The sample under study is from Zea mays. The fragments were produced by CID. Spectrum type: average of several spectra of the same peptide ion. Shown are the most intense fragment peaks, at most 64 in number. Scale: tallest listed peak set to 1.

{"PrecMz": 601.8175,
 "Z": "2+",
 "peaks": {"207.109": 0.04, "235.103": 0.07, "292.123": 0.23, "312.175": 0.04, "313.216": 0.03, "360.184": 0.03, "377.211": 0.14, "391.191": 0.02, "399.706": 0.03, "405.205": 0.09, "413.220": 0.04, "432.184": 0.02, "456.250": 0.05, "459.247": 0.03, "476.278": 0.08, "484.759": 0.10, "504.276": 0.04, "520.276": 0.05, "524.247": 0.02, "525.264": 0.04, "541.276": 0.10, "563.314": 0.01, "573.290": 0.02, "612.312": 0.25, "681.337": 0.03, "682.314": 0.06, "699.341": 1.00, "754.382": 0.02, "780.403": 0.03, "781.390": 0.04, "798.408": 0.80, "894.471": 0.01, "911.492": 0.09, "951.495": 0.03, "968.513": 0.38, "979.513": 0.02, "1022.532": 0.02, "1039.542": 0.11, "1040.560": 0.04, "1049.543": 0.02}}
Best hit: YAGLVSAQTHR 0.99
Elemental formula: C52H83N17O16
Calculated mass: 1201.6204 Da
Backbone bonds with an ion: 9 of 10
Order taken from the database: H10-R11
Matched peaks: y2+ (312.18) | y3+ (413.22) | y4+ (541.28) | y5+ (612.31) | y6+ (699.34) | y7+ (798.41) | y7++ (399.71) | y8+ (911.49) | y8++ (456.25) | y9+ (968.51) | y9++ (484.76) | y10+ (1039.54) | y10++ (520.28) | b2+ (235.10) | b3+ (292.12) | b4+ (405.21) | b5+ (504.28) | y4-NH3+ (524.25) | y6-H2O+ (681.34) | y6-NH3+ (682.31) | y7-H2O+ (780.40) | y7-NH3+ (781.39) | y7-NH3++ (391.19) | y8-NH3+ (894.47) | y9-NH3+ (951.50) | y10-NH3+ (1022.53) | b6-H2O+ (573.29) | a2+ (207.11) | a4+ (377.21) | a5+ (476.28) | y10+ isotope (1040.56)